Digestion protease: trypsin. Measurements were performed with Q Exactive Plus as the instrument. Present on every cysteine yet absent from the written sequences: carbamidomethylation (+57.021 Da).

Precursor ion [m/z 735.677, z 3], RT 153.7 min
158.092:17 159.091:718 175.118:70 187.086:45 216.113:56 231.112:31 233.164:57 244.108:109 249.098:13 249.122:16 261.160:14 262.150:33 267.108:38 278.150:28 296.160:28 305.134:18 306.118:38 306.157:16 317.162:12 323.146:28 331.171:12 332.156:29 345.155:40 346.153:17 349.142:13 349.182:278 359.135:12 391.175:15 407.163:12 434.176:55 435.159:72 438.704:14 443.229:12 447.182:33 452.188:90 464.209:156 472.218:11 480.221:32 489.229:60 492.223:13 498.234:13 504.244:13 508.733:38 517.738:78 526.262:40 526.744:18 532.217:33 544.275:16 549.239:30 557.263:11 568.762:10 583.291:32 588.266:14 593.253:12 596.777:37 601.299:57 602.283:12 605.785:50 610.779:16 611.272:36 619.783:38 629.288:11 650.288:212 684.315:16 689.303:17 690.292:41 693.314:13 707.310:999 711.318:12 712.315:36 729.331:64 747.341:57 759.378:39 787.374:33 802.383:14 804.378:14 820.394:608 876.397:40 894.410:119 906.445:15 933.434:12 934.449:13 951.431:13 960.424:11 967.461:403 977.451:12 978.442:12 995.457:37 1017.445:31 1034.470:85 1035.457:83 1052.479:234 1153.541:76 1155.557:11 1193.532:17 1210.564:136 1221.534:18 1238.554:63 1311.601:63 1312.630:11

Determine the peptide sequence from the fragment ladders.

The neutral mass of the precursor (m/z 735.677, 3+) is 2204.009 Da.

y series read C-terminus first; origin at water plus a proton (19.018):
y1 175.118: +156.100 = R
y2 262.150: +87.032 = S
y3 349.182: +87.032 = S
y4 464.209: +115.027 = D
y5 650.288: +186.079 = W
y6 707.310: +57.022 = G
y7 820.394: +113.084 = L/I
y8 967.461: +147.067 = F
y9 1153.541: +186.080 = W
y10 1210.564: +57.023 = G
y11 1311.601: +101.037 = T
What remains between the final y ion and the whole peptide (MH+)? 893.42 = an unread stretch

b series, read from the N-terminus, beginning at a proton (1.007):
b 323.146: +322.139 = an unread stretch
b 452.188: +129.042 = E
b 549.239: +97.051 = P
b 747.341: +198.102 = a gap consistent with P + T
b 894.410: +147.069 = F
b 995.457: +101.047 = T
b 1052.479: +57.022 = G
b 1238.554: +186.075 = W

That gives <322.139>EP<198.102>FTGWFLGWDSSR; these steps do not settle the rest. L is written for L/I.

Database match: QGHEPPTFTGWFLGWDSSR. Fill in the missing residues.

Gap 322.139 -> QGH (322.139)
Gap 198.102 -> PT (198.100)
Whole peptide: calculated 2204.008 Da, measured 2204.009.

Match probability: 99%
Fragment matches:
a(2) 158.092
imm W 159.091
y(1) 175.118
internal GW-CO 216.113
internal TF-H2O 231.112
internal FL-CO 233.164
internal GW 244.108
internal HE-H2O 249.098
internal TF 249.122
internal FL 261.160
y(2) 262.150
internal HE 267.108
internal PPT-H2O 278.150
internal PPT 296.160
b(3)-H2O 305.134
b(3)-NH3 306.118
b(3) 323.146
y(3)-H2O 331.171
y(3)-NH3 332.156
y(6)-H2O(2+) 345.155
y(3) 349.182
internal GWD 359.135
internal GWF 391.175
b(4)-H2O 434.176
b(4)-NH3 435.159
b(8)-H2O(2+) 438.704
internal PPTF 443.229
y(4)-NH3 447.182
b(4) 452.188
y(4) 464.209
internal LGWD 472.218
b(9)-H2O(2+) 489.229
internal FTGW 492.223
b(9)(2+) 498.234
internal PTFTG 504.244
b(10)-H2O(2+) 517.738
b(10)(2+) 526.744
b(5)-NH3 532.217
internal PPTFT 544.275
b(5) 549.239
y(9)-NH3(2+) 568.762
y(10)-H2O(2+) 596.777
internal PPTFTG 601.299
y(10)(2+) 605.785
b(11)-H2O(2+) 610.779
b(11)-NH3(2+) 611.272
b(11)(2+) 619.783
y(5) 650.288
b(12)-H2O(2+) 684.315
y(6)-H2O 689.303
b(12)(2+) 693.314
y(6) 707.310
b(7)-H2O 729.331
b(7) 747.341
y(7)-H2O 802.383
y(7) 820.394
b(8)-H2O 876.397
b(8) 894.410
y(16)-NH3(2+) 933.434
y(8) 967.461
b(9)-H2O 977.451
b(9) 995.457
b(10)-H2O 1034.470
b(10)-NH3 1035.457
b(10) 1052.479
y(9) 1153.541
y(10)-NH3 1193.532
y(10) 1210.564
b(11)-NH3 1221.534
b(11) 1238.554
y(11) 1311.601